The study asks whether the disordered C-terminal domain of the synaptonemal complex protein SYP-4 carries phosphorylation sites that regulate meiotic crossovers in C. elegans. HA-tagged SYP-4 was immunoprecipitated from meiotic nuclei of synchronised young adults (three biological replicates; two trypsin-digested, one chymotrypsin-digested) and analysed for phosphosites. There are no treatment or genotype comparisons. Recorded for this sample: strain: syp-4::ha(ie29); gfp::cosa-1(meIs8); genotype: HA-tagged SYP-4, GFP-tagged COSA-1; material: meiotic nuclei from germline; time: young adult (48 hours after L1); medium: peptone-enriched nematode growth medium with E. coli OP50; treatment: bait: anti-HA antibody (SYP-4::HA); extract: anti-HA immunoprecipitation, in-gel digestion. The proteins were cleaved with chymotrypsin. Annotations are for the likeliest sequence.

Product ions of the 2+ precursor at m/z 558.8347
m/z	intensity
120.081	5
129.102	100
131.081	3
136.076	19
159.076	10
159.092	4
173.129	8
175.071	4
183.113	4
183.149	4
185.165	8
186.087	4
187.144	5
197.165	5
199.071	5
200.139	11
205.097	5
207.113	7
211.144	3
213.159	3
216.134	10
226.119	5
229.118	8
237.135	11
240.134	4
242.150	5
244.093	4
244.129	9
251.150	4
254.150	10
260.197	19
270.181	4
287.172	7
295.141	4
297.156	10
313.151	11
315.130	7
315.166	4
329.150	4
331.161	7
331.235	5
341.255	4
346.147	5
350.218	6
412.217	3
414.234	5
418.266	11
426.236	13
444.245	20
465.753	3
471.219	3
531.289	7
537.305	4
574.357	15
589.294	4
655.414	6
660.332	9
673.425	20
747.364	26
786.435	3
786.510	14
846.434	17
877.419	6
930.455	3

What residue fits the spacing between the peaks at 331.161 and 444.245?
Between the peaks lies a gap of 113.084, matching leucine or isoleucine (L/I), for which the residue mass is 113.084.

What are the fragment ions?
260.197 is y2 +KL, 331.235 is y3 +A, 418.266 is y4 +S, 574.357 is y6 +GV, 673.425 is y7 +V, 786.510 is y8 +I, 331.161 is b3 +DSK, 444.245 is b4 +I, 786.435 is b8, 655.414 is y7-H2O, 313.151 is b3-H2O, 426.236 is b4-H2O, 175.071 is a2, 226.119 is internal-GVS-H2O, 244.129 is internal-GVS, 270.181 is internal-IVG, 287.172 is internal-SAK, 315.166 is internal-GVSA, 341.255 is internal-KIV

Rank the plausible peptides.
DSKIVGVSAKL
ID confidence: confident

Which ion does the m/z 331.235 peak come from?
That's y3 at m/z 331.235, in other words the last 3 residues (AKL), charge 1+.

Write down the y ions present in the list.
y2, y3, y4, y6, y7 and y8.

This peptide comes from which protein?
Regulator of chromosome condensation (ran-3, Q18211), residues 491 to 501.

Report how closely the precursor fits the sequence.
The mass error is -0.2 ppm, as the calculated m/z is 558.8348.